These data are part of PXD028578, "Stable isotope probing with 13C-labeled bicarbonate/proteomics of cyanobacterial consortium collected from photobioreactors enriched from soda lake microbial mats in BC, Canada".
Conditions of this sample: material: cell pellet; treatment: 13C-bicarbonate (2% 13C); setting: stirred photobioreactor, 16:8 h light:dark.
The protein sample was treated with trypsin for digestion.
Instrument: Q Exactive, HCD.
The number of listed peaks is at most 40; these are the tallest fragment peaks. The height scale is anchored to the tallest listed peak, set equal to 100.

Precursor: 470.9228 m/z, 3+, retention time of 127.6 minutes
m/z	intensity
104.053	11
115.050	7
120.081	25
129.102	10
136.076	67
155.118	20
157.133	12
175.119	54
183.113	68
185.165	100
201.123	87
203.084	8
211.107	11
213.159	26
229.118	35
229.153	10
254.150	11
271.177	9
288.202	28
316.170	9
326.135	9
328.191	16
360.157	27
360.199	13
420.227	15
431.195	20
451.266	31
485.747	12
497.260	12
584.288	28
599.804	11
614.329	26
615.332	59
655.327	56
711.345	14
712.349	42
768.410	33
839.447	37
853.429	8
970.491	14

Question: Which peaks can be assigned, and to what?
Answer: imm M 104.053; y(1) 175.119; a(2) 185.165; internal-DL-CO 201.123; internal-MA 203.084; b(2) 213.159; internal-DL 229.118; internal-LMA 316.170; internal-DLM 360.157; y(3) 360.199; y(8) 2+ 420.227; internal-DLMA 431.195; y(9) 2+ 485.747; y(4) 497.260; y(5) 584.288; y(11) 2+ 599.804; y(6) 655.327; y(7) 768.410; y(8) 839.447; y(9) 970.491

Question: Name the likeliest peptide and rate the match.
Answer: LVDLMAIASHGQR
ID confidence: 0.99